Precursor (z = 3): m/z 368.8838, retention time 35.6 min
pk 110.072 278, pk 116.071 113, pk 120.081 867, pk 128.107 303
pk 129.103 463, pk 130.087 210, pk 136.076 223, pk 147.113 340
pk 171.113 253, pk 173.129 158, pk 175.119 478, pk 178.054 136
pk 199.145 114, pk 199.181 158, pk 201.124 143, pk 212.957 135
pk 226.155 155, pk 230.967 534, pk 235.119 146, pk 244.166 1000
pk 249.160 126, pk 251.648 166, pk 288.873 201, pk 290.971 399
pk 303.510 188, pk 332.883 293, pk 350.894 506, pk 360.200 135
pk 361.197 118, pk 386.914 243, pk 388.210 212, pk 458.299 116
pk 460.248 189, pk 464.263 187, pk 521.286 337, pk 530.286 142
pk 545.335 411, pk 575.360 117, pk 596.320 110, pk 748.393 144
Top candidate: LHHAAFALPK
Match confidence: high
PTMs: none; Elemental formula: C53H81N15O11; Mass error: +5.0 ppm; Backbone bonds with an ion: 5 of 9; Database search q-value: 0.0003; Neutral mass: 1103.630 Da
Fragment annotation: y1 147.11, y2 244.17, y5 575.36, b3 388.21, b5 530.29, b7 748.39, y1-H2O 129.10, y1-NH3 130.09, y2-H2O 226.16, Imm-H 110.07, Imm-F 120.08

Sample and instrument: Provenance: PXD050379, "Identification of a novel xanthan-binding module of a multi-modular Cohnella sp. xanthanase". This one is from Cohnella sp. The digest was prepared with trypsin. For these measurements the instrument was Q Exactive HF and fragmentation was done by HCD.